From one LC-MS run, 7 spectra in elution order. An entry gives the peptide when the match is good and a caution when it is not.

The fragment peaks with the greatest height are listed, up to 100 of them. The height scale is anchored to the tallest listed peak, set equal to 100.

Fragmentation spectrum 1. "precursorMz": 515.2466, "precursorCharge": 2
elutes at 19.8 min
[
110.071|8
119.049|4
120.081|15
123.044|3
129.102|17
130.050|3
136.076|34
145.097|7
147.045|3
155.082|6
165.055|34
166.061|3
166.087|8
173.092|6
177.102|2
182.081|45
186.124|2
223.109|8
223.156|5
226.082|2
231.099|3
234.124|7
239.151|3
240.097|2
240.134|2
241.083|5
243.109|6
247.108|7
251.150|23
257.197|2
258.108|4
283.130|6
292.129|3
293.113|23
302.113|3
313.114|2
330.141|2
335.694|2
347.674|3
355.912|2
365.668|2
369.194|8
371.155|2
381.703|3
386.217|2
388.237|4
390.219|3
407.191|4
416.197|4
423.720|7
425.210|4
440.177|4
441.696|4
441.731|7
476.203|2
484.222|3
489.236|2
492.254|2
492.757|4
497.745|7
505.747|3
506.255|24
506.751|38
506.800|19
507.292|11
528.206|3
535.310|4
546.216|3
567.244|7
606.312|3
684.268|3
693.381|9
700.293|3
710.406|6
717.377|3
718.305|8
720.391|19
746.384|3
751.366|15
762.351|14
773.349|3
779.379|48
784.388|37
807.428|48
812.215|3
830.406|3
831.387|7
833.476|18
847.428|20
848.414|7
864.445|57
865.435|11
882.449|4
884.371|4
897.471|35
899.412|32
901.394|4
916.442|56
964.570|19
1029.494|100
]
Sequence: KKMMSNQY 0.85 or something else 0.15
Intensity explained: 22% | Backbone bonds with an ion: 5 of 7 | From protein: Uveal autoantigen with coiled-coil domains and ankyrin repeats (UACA, Q9BZF9) | Neutral mass: 1028.479 Da
Interpreted peaks: y1 = 182.081 | y7 = 901.394 | b2 = 257.197 | b3 = 388.237 | b5 = 606.312 | b7 = 848.414 | y2-H2O = 292.129 | y2-NH3 = 293.113 | y7-NH3 = 884.371 | b7-H2O = 830.406 | b7-NH3 = 831.387 | b7-NH3²⁺ = 416.197 | precursor = 1029.494 | immonium Y = 136.076
Looks chimeric with: LHRQTGNGF (2+), giving y1 = 166.087 | y2 = 223.109 | b2 = 251.150 | b4 = 535.310 | b6 = 693.381 | y7 = 779.379 | b7 = 807.428 | b8 = 864.445 | y8 = 916.442

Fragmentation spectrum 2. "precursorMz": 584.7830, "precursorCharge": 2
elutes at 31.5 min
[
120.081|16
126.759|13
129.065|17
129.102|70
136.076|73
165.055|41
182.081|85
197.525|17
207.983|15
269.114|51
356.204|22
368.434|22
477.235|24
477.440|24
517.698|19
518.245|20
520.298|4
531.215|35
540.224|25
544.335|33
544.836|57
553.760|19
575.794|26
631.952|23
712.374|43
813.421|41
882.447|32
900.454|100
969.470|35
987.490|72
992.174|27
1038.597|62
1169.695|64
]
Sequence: AQRLQDTSSY 0.98
Intensity explained: 45% | Backbone bonds with an ion: 6 of 9 | From protein: Desmoplakin (DSP, P15924) | Neutral mass: 1167.551 Da
Interpreted peaks: y1 = 182.081 | y2 = 269.114 | y8 = 969.470 | b3 = 356.204 | b6 = 712.374 | b7 = 813.421 | b8 = 900.454 | b9 = 987.490 | b8-H2O = 882.447 | immonium Y = 136.076

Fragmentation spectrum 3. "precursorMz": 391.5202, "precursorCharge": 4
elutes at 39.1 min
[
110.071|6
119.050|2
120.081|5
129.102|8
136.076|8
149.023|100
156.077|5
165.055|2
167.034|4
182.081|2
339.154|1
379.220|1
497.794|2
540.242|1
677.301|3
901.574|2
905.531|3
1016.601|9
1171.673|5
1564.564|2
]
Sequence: none found
Neutral mass: 1562.052 Da

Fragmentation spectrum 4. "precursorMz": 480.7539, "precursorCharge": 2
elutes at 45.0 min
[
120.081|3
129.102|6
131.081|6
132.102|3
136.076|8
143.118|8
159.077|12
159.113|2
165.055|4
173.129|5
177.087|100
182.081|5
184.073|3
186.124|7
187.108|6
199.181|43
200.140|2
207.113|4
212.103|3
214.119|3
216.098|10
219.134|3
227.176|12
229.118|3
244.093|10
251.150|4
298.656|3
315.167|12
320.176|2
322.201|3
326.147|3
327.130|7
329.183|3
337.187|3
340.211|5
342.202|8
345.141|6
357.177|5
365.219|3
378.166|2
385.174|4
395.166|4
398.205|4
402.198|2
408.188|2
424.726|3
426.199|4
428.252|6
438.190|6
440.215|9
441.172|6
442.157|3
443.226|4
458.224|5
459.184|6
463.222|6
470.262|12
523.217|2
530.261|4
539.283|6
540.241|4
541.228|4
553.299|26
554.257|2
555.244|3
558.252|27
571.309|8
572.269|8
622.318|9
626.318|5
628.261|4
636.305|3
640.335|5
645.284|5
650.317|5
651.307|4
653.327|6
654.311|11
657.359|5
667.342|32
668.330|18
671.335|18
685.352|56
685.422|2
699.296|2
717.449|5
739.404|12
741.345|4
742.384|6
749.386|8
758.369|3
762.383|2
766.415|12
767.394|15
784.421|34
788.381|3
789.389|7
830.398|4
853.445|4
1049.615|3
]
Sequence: ILDQTNVSA 0.90
Intensity explained: 59% | Backbone bonds with an ion: 6 of 8 | From protein: Heterogeneous nuclear ribonucleoprotein U (HNRNPU, Q00839) | Neutral mass: 959.493 Da
Interpreted peaks: y2 = 177.087 | b2 = 227.176 | b3 = 342.202 | b4 = 470.262 | b5 = 571.309 | b6 = 685.352 | b7 = 784.421 | y2-H2O = 159.077 | y8-NH3 = 830.398 | b5-H2O = 553.299 | b6-H2O = 667.342 | b6-NH3 = 668.330 | b7-H2O = 766.415 | b7-NH3 = 767.394 | b8-H2O = 853.445 | a2 = 199.181 | a6 = 657.359 | internal-VS-CO = 159.113 | internal-NV-CO = 186.124 | internal-VS = 187.108 | internal-NV = 214.119 | internal-TN = 216.098 | internal-LD = 229.118 | internal-DQ = 244.093 | internal-TNV = 315.167 | internal-DQT-H2O = 327.130 | internal-DQT = 345.141 | internal-LDQ = 357.177 | internal-TNVS = 402.198 | internal-QTNV = 443.226 | internal-LDQT = 458.224 | internal-DQTN = 459.184

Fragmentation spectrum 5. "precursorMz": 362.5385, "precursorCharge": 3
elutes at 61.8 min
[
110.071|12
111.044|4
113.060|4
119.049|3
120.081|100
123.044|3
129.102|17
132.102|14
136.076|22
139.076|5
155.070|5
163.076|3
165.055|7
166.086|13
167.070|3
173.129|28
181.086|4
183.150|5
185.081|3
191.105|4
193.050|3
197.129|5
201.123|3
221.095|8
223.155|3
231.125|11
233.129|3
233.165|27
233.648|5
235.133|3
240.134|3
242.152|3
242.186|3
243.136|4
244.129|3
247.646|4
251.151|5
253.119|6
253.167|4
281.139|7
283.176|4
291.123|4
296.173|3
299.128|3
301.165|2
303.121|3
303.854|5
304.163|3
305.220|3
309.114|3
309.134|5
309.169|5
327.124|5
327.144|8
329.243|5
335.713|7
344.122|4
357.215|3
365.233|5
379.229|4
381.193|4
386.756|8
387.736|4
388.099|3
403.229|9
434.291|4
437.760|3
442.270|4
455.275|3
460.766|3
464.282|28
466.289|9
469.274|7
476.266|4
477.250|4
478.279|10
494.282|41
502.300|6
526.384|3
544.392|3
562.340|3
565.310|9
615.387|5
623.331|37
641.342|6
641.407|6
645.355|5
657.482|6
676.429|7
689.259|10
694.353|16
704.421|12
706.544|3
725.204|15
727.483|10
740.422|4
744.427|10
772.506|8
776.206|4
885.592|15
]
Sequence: DKHIAELIF 0.85 or something else 0.15
Intensity explained: 21% | Backbone bonds with an ion: 5 of 8 | From protein: Nck-associated protein 1 (NCKAP1, Q9Y2A7) | Neutral mass: 1084.594 Da
Interpreted peaks: y1 = 166.086 | b2 = 244.129 | b3 = 381.193 | b5 = 565.310 | b6 = 694.353 | b8²⁺ = 460.766 | b4-H2O = 476.266 | b4-NH3 = 477.250 | immonium H = 110.071 | immonium F = 120.081

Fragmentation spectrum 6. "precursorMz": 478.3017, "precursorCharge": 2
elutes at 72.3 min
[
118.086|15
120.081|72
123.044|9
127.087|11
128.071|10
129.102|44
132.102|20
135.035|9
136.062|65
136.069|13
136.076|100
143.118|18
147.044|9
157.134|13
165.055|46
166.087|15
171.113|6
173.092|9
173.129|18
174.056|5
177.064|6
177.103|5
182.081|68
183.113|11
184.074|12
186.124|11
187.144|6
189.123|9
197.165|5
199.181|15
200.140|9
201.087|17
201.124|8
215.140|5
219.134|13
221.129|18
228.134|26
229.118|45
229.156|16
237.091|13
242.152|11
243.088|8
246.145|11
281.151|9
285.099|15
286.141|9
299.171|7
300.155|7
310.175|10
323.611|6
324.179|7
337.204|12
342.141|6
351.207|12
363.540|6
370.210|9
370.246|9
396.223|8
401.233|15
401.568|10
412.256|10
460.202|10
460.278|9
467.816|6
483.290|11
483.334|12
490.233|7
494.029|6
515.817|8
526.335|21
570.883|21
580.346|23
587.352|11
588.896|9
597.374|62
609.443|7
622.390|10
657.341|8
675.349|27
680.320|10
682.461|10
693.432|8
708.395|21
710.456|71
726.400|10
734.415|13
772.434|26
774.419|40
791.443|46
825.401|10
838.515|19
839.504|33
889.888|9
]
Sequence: no confident match
Neutral mass: 954.589 Da

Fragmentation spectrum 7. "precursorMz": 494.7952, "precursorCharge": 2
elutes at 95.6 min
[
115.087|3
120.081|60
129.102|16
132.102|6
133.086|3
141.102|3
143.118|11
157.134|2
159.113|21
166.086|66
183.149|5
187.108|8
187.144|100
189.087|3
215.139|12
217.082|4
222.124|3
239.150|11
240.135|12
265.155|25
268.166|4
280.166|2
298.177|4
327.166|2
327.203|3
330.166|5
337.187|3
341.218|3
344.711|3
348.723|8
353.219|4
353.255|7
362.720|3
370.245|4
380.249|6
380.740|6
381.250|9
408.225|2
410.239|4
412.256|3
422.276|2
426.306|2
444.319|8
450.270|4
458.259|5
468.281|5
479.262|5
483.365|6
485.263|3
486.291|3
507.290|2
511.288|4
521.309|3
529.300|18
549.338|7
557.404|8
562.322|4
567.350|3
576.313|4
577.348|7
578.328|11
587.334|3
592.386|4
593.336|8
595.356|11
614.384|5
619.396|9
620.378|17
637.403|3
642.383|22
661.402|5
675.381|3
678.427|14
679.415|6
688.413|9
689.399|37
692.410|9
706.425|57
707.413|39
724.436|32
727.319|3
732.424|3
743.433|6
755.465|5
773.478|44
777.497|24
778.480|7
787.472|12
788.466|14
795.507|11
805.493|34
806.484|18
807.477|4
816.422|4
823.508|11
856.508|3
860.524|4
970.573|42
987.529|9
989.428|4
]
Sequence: QKLGPLSVF 0.90
Intensity explained: 40% | Backbone bonds with an ion: 7 of 8 | Neutral mass: 987.576 Da
Interpreted peaks: y1 = 166.086 | y2 = 265.155 | y5 = 562.322 | y7 = 732.424 | y8 = 860.524 | b3 = 370.245 | b6 = 637.403 | b7 = 724.436 | b7²⁺ = 362.720 | b8 = 823.508 | b8²⁺ = 412.256 | b2-H2O = 239.150 | b2-NH3 = 240.135 | b3-NH3 = 353.219 | b4-NH3 = 410.239 | b5-NH3 = 507.290 | b6-H2O = 619.396 | b6-NH3 = 620.378 | b7-H2O = 706.425 | b7-NH3 = 707.413 | b8-H2O = 805.493 | b8-NH3 = 806.484 | a8 = 795.507 | internal-LGP = 268.166 | internal-PLS-H2O = 280.166 | internal-PLS = 298.177 | internal-LGPL = 381.250 | immonium F = 120.081
Looks chimeric with: TLSEIKALL (2+), giving y1 = 132.102 | b2 = 215.139 | y4 = 444.319 | y5 = 557.404 | b7 = 743.433 | y7 = 773.478 | b8 = 856.508

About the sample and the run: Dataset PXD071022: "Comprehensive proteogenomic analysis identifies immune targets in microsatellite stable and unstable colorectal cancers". The sample comes from Homo sapiens. Conditions of this sample: material: primary tumor tissue (colon); clinical group: colorectal adenocarcinoma; extract: HLA class I peptides (W6/32 immunoprecipitation). Digestion protocol: none (no protease). Instrument of acquisition: Orbitrap Ascend.